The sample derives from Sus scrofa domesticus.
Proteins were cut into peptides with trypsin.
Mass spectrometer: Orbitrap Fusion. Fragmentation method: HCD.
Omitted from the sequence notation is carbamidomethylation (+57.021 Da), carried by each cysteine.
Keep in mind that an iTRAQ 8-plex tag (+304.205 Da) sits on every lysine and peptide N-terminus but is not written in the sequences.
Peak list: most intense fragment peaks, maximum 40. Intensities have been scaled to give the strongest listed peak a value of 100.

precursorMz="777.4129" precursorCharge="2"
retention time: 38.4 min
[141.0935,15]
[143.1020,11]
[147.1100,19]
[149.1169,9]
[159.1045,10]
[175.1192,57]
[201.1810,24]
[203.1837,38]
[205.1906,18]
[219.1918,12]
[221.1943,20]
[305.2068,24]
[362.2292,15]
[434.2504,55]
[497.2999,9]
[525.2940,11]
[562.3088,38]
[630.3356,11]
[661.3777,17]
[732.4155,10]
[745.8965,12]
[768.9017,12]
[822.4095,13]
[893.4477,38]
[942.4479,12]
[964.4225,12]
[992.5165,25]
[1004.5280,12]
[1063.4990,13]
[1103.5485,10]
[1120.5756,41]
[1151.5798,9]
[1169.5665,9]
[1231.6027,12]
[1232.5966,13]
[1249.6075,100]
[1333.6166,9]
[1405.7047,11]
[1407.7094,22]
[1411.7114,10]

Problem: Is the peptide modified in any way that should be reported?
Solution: No reportable modification.

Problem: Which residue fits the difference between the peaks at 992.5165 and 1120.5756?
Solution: The gap comes to 128.0591. The residue that fits is glutamine (Q), residue mass 128.0586.

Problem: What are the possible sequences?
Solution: EQVANSAFVER
Reliability: 99%

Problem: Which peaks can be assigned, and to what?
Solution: 175.1192 is y1 +R; 822.4095 is y7; 893.4477 is y8 +A; 992.5165 is y9 +V; 1120.5756 is y10 +Q; 434.2504 is b1 +E; 562.3088 is b2 +Q; 661.3777 is b3 +V; 732.4155 is b4 +A; 1004.5280 is b7 +NSA; 1151.5798 is b8 +F; 1103.5485 is y10-NH3; 768.9017 is precursor-NH3^2

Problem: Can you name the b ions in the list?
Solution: b1, b2, b3, b4, b7 and b8.